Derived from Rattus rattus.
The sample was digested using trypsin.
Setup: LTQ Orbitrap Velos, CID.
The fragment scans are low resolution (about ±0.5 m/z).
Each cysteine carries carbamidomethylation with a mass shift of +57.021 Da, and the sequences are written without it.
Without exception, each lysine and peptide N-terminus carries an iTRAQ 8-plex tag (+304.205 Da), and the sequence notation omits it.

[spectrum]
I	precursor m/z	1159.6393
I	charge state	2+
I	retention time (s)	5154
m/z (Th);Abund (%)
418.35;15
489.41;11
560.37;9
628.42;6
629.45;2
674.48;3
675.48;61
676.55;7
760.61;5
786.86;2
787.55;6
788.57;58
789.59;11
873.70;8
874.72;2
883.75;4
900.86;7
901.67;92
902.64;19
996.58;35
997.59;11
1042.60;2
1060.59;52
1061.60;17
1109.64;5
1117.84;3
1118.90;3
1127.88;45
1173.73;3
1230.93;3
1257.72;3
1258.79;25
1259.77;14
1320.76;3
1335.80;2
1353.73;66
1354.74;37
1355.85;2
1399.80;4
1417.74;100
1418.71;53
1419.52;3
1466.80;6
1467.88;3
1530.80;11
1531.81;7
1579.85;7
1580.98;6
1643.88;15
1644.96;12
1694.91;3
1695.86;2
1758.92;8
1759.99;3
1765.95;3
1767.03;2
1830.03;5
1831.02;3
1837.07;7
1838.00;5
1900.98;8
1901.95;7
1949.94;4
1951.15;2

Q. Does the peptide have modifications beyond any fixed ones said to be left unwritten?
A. Affirmative: oxidation on M12.

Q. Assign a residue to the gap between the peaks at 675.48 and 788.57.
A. It works out to 113.09, which fits leucine or isoleucine (L/I) (residue mass 113.08).

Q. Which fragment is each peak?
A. 628.42 y6, 1060.59 y10, 1173.73 y11 +I, 1320.76 y12 +F, 1417.74 y13 +P, 1530.80 y14 +L, 1643.88 y15 +L, 1758.92 y16 +D, 1830.03 y17 +A, 1900.98 y18 +A, 418.35 b1 +L, 489.41 b2 +A, 560.37 b3 +A, 675.48 b4 +D, 788.57 b5 +L, 901.67 b6 +L, 1258.79 b9 +PFI, 1355.85 b10 +P, 1042.60 y10-H2O, 1399.80 y13-H2O, 760.61 a5, 873.70 a6, 1117.84 a8, 629.45 y6 13C, 676.55 b4 13C, 789.59 b5 13C, 902.64 b6 13C, 1061.60 y10 13C, 1259.77 b9 13C, 1418.71 y13 13C, 1531.81 y14 13C, 1644.96 y15 13C, 1831.02 y17 13C, 1901.95 y18 13C

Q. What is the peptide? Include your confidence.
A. LAADLLPFIPSM[Oxidation]TPGEVAR, probability 0.99

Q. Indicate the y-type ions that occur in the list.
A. y6, y10, y11, y12, y13, y14, y15, y16, y17 and y18.

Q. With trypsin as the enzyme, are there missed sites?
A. No missed cleavages.

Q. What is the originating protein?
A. FAST kinase domain-containing protein 4 (Tbrg4, Q5M9G9, Rattus norvegicus), residues 314 to 332.